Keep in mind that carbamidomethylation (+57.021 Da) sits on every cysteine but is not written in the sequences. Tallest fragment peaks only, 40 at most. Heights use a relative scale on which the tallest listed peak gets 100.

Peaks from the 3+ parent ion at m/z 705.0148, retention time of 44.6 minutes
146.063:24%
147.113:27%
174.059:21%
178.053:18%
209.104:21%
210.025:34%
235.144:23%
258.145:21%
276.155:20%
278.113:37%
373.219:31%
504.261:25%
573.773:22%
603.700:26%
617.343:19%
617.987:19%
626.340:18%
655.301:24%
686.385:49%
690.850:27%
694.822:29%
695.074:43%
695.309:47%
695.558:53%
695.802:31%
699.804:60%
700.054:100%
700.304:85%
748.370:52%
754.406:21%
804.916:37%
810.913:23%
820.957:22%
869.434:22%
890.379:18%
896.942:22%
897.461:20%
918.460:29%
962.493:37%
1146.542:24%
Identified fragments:
y1: 147.113
y2: 276.155
y7: 686.385
y9: 962.493
y15^2: 810.913
y17^2: 918.460
b2: 278.113
y2-H2O: 258.145
Potential peptides:
* YNSQTAK[Carbamyl]DSIFEPAKGGEK - unlikely
Measured neutral mass: 2112.023 Da

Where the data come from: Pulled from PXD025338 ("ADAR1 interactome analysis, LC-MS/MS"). The sample was obtained from Homo sapiens. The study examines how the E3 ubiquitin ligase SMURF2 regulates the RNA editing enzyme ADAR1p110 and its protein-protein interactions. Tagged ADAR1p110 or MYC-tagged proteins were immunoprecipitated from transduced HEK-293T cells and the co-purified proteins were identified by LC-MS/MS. Sample details: strain: HEK-293T; material: cells. Proteolysis was carried out with trypsin. The instrument in this experiment was Q Exactive; ions were fragmented by HCD.